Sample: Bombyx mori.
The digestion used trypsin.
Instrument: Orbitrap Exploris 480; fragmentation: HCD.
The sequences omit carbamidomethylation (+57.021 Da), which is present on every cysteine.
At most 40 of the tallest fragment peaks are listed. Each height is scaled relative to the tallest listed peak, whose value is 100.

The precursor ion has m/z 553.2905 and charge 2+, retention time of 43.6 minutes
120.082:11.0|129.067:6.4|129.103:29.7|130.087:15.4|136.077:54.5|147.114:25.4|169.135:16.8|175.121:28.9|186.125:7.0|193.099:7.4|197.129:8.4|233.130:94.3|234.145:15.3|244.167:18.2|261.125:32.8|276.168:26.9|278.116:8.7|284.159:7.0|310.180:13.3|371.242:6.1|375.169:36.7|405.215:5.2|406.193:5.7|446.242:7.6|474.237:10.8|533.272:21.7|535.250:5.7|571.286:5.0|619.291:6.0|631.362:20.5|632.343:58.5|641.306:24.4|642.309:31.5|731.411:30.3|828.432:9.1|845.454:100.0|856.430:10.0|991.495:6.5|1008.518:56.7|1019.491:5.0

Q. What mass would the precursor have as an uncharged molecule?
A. The calculation (m/z − 1.00728) × 2 returns 1104.566 Da.

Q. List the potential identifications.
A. PYNVVQETR
Estimated confidence: very strong, 99%

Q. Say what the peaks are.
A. 845.454 = y7 | 233.130 = a2 | 632.343 = y5 | 1008.518 = y8 | 136.077 = imm(Y) | 375.169 = b3 | 261.125 = b2 | 731.411 = y6 | 175.121 = y1 | 276.168 = y2 | 533.272 = y4 | 474.237 = b4 | 828.432 = y7-17 | 278.116 = YN internal | 446.242 = a4 | 991.495 = y8-17 | 405.215 = y3

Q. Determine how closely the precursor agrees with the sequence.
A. With a calculated m/z of 553.2855, the error comes to +9.1 ppm.